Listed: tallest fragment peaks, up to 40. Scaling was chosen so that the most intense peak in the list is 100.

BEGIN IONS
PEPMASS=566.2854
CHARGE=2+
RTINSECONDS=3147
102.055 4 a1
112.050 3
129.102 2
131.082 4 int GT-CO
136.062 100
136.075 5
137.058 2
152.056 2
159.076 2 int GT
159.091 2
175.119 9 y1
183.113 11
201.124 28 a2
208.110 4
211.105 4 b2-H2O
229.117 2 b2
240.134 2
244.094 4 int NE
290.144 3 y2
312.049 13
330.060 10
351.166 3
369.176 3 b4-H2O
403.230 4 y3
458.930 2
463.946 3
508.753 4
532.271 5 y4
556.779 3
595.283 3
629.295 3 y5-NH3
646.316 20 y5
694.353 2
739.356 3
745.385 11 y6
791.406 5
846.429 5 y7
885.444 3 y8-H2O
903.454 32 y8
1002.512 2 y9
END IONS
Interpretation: EVGTVNEIDR
Certainty: confident
Elemental formula: C46H78N14O19
Explained intensity: 45%
Bonds covered: 9 of 9
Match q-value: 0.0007
Protein match: Versican core protein (VCAN, P13611)
Taxon: Homo sapiens
Order taken from the database: none

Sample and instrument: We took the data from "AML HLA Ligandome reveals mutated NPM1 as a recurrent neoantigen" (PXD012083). Biological source: Homo sapiens. The sample: material: peripheral blood mononuclear cells; clinical group: acute myeloid leukemia; extract: HLA-bound peptides (immunoprecipitation). Enzyme field: none; sample not digested. The technique used to fragment the peptides was HCD.